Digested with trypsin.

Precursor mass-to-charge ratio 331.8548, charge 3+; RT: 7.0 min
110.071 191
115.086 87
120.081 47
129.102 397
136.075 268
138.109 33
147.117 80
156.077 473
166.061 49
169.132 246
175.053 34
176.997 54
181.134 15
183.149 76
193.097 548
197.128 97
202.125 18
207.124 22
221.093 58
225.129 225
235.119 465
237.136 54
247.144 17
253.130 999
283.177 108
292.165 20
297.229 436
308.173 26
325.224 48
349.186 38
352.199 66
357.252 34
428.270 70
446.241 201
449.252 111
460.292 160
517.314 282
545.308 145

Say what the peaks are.
110.07 [immonium H]; 136.08 [immonium Y]; 156.08 [y1]; 169.13 [internal PV-28]; 193.10 [a2]; 197.13 [internal PV]; 221.09 [b2]; 225.13 [y4(2+)]; 235.12 [y2-18]; 253.13 [y2]; 292.17 [internal YK]; 325.22 [internal KPV]; 349.19 [b3]; 352.20 [y3]; 446.24 [b4]; 449.25 [y4]; 517.31 [a5]; 545.31 [b5]

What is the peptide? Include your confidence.
- GYKPVPVPH, 0.99

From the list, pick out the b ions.
b2, b3, b4 and b5.